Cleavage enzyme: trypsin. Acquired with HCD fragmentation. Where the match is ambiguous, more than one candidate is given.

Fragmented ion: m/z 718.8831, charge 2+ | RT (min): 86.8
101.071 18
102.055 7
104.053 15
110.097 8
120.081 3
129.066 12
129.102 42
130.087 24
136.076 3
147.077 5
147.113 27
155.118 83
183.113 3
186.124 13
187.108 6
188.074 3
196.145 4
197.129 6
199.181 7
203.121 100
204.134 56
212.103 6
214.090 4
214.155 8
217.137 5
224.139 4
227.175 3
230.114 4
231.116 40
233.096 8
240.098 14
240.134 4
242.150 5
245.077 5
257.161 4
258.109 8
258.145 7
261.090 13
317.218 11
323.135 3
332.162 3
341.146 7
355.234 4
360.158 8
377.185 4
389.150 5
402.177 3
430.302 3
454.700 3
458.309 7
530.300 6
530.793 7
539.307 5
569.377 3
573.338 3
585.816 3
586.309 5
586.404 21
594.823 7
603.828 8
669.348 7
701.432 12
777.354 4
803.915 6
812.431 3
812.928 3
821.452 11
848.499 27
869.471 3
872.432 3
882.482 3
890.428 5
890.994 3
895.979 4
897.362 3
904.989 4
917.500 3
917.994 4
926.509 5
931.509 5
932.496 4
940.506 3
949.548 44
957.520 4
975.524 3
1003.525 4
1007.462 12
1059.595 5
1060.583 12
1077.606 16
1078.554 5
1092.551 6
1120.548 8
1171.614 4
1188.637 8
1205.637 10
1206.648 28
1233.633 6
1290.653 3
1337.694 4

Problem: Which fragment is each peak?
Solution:
y1 +K 147.113
y2 +G 204.134
y3 +I 317.218
y4 +L 430.302
y5 +R 586.404
y6 +D 701.432
y7 +F 848.499
y8 +T 949.548
y9 +Q 1077.606
y9(2+) 539.307
y10 +E 1206.648
y10(2+) 603.828
y11 +M 1337.694
y11(2+) 669.348
b2 +VM 231.116
b3 +E 360.158
b8 1007.462
b9 +L 1120.548
b10 +I 1233.633
b11 +G 1290.653
y1-H2O 129.102
y1-NH3 130.087
y2-H2O 186.124
y2-NH3 187.108
y5-NH3 569.377
y9-H2O 1059.595
y9-NH3 1060.583
y9-H2O(2+) 530.300
y9-NH3(2+) 530.793
y10-H2O 1188.637
y10-H2O(2+) 594.823
a2 203.121
a3 332.162
a9 1092.551
a10 1205.637
internal LI-CO 199.181
internal QT-H2O 212.103
internal LI 227.175
internal QT 230.114
internal ME-CO 233.096
internal EQ-H2O 240.098
internal EQ 258.109
internal ME 261.090
internal QTF 377.185
internal MEQ 389.150
immonium Q 101.071
immonium E 102.055
immonium M 104.053
immonium F 120.081

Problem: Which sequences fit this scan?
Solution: VMEQTFDRLIGK
Reliability: 0.99

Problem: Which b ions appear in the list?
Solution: b2, b3, b8, b9, b10 and b11.

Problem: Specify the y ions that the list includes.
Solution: y1, y2, y3, y4, y5, y6, y7, y8, y9, y10 and y11.

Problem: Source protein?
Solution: Arginase-2, mitochondrial (Arg2, O08691), residues 230 to 241.